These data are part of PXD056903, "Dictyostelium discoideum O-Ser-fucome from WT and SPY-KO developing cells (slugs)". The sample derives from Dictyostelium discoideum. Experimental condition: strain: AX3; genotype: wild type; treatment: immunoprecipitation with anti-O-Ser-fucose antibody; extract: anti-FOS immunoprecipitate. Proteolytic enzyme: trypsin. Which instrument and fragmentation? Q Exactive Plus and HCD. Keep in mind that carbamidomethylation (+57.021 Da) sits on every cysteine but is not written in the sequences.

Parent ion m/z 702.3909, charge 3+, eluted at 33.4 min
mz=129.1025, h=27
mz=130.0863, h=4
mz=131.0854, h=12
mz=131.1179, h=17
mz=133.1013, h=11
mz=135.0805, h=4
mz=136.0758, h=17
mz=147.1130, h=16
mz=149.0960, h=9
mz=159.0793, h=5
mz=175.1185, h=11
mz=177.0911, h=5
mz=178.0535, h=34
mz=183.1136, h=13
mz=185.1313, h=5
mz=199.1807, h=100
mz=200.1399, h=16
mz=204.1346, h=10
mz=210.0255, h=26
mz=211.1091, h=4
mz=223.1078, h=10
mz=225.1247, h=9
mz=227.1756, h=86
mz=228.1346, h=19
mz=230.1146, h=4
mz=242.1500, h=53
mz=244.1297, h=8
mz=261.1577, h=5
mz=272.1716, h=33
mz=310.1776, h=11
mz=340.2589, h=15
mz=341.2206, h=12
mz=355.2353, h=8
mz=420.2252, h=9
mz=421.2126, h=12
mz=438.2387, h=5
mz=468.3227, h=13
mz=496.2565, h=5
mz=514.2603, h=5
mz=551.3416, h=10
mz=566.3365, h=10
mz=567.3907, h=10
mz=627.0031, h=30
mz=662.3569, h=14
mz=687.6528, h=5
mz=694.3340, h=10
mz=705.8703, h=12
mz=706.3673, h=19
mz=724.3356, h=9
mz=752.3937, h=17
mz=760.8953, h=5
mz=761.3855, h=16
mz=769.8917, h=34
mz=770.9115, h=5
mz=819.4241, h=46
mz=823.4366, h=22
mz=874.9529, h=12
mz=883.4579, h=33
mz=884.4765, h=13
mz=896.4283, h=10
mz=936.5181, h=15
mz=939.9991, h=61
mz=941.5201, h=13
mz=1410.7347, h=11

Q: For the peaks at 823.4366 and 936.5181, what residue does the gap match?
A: Between the peaks lies a gap of 113.0815, matching leucine or isoleucine (L/I), for which the residue mass is 113.0841.

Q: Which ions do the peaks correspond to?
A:
y1 147.1130
y2 310.1776
y3 438.2387
y4 566.3365
y6 752.3937
y7 823.4366
y8 936.5181
y12(2+) 662.3569
y13 1410.7347
y13(2+) 705.8703
y14(2+) 769.8917
y15(2+) 819.4241
y16(2+) 883.4579
y17(2+) 939.9991
y17(3+) 627.0031
b2 227.1756
b3 340.2589
b4 468.3227
b5 567.3907
y1-18 129.1025
y1-17 130.0863
y3-18 420.2252
y3-17 421.2126
y3-17(2+) 211.1091
y14-18(2+) 760.8953
y14-17(2+) 761.3855
y16-17(2+) 874.9529
a2 199.1807
internal IA 185.1313
internal QV-28 200.1399
internal QV 228.1346
internal TQ 230.1146
internal LQ 242.1500
internal DK 244.1297
internal LQV 341.2206
internal LLQ 355.2353
imm(Y) 136.0758
y13(2+) isotope 706.3673

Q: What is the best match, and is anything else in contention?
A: LLLQVQSASTQIAADKQYK
Match confidence: confident
Other contenders: -